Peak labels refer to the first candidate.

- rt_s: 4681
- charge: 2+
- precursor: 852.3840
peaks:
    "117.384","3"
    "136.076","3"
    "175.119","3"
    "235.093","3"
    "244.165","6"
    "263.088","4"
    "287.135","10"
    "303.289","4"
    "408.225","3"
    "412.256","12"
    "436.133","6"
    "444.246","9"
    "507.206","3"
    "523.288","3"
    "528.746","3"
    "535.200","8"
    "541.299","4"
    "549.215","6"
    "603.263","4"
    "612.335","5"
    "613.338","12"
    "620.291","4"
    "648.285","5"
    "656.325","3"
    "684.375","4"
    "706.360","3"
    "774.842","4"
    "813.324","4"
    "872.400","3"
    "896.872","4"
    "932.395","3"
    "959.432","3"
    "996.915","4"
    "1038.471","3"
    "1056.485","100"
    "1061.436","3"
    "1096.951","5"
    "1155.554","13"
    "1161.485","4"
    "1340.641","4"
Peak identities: 235.093 -> a2, 244.165 -> y2, 263.088 -> b2, 287.135 -> int. TGQ, 412.256 -> y4, 436.133 -> int. C[+45.9877]TGQ, 523.288 -> y5-H2O, 528.746 -> y10 2+, 541.299 -> y5, 549.215 -> b5, 620.291 -> a6, 648.285 -> b6, 656.325 -> y6, 872.400 -> y8, 959.432 -> y9, 1038.471 -> y10-H2O, 1056.485 -> y10, 1155.554 -> y11, 1340.641 -> y13
Peptide: IC[+45.9877]TGQVPSSEDEPAPK (very high)
Elemental formula: C70H114N18O27S2 | Calculated mass: 1702.7542 Da | Cleavages seen: 10 of 15 | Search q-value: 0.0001 | Protein match: Death-inducer obliterator 1 (Dido1, Q8C9B9)

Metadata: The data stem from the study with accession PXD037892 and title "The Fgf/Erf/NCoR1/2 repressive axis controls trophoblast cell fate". Derived from Mus musculus. Sample conditions: strain: TSGFP trophoblast stem cell line; material: trophoblast stem cells; genotype: Tbl1x-3xFlag overexpression; treatment: PD0325901; dose: 3 µM; extract: anti-FLAG co-immunoprecipitation of nuclear extract, on-bead digest; method: Q Exactive HF. The proteins had been digested by trypsin. Fragmentation method: HCD.